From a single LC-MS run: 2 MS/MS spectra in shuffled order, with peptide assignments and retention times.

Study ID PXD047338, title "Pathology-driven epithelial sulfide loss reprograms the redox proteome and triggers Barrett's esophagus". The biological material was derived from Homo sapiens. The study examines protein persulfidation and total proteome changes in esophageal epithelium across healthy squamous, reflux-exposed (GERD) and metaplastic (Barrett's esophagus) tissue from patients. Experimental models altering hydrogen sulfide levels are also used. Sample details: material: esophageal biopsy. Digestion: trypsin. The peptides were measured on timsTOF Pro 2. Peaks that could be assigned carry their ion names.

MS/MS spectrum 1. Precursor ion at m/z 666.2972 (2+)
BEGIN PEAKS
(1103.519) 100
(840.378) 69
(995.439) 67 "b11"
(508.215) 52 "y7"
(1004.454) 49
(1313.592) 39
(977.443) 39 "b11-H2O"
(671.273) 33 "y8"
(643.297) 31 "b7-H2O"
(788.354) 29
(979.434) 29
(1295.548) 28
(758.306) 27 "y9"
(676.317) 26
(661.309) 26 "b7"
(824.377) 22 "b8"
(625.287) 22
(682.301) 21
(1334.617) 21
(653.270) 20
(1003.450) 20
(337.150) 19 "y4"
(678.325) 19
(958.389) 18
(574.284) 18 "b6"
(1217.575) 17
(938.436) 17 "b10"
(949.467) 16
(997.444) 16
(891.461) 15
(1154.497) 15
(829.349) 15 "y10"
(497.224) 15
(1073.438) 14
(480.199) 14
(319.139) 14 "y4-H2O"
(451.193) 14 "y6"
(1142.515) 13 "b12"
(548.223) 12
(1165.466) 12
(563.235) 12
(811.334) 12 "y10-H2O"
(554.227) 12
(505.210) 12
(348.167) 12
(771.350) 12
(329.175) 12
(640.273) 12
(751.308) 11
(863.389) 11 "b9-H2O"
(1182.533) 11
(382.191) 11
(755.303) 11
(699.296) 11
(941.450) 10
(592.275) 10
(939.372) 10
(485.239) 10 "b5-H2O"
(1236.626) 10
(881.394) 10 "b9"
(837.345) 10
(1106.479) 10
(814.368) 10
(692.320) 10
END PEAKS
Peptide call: LQSSSASYGGGFGGG
How sure: 99%
RT (min): 42.0

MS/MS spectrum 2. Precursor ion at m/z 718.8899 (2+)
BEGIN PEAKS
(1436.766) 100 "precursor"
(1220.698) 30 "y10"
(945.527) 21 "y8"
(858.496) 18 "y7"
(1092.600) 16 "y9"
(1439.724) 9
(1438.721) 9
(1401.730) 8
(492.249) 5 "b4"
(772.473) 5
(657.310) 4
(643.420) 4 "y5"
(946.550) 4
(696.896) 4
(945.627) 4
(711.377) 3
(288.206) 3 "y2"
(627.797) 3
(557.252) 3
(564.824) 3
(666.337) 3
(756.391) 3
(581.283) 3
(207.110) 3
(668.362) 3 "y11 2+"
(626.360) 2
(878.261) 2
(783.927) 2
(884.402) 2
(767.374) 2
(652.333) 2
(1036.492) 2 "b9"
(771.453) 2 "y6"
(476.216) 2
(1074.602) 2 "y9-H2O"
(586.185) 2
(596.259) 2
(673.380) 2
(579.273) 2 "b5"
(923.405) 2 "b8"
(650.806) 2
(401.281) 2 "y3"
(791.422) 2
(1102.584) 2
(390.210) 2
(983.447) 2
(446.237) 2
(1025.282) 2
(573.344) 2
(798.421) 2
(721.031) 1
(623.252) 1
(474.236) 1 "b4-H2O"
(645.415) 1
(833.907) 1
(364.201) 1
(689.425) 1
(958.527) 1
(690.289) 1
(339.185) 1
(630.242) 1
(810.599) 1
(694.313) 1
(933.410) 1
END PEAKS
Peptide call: TDKFSSQELILR
How sure: 99%
RT (min): 58.8